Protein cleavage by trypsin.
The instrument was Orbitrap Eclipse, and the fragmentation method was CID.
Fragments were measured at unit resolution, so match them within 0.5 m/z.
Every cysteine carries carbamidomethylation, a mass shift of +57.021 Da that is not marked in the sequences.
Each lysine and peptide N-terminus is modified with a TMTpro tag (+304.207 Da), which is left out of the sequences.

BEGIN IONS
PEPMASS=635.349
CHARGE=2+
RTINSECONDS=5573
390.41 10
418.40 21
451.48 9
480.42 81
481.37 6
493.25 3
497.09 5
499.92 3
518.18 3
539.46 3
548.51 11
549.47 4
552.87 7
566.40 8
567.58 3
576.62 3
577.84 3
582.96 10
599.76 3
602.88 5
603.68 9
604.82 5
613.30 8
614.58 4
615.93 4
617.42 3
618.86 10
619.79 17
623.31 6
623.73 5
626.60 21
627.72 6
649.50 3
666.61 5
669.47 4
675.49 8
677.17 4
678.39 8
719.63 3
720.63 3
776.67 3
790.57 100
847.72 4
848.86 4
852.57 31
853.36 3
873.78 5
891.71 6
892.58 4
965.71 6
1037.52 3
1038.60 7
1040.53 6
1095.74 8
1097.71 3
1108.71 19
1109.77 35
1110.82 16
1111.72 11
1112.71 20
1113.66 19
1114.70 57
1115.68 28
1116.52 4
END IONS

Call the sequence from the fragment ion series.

The precursor appears at m/z 635.349 with charge 2+; its neutral mass is 1268.683 Da.

We read the b series from the N-terminus, starting from a proton (1.007):
b1 418.40: +417.39 = L/I with the terminal +304.21
b3 675.49: +257.09 = a gap that fits A + W, or C(+57.02) + P, or E + Q, or R + T (order open)
b4 790.57: +115.08 = D
b5 891.71: +101.14 = T
b6 1038.60: +146.89 = F
b7 1095.74: +57.14 = G
From the last b ion up to MH+ less water: 155.94 = R

Result: L[gap 257.09]DTFGR, incomplete where a mass is shown. I and L are not distinguished.

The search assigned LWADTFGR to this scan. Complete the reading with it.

- WA: calculated 257.116, observed 257.09
Whole peptide: calculated 1268.684 Da, measured 1268.683.

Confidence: 99%
Ion assignments: a1+ at 390.41, b1+ at 418.40, y4+ at 480.42, y4+ isotope at 481.37, parent-H2O++ at 626.60, y6-NH3+ at 649.50, b3+ at 675.49, b4+ at 790.57, y7+ at 852.57, b5+ at 891.71, b5+ isotope at 892.58, b6+ at 1038.60, b7+ at 1095.74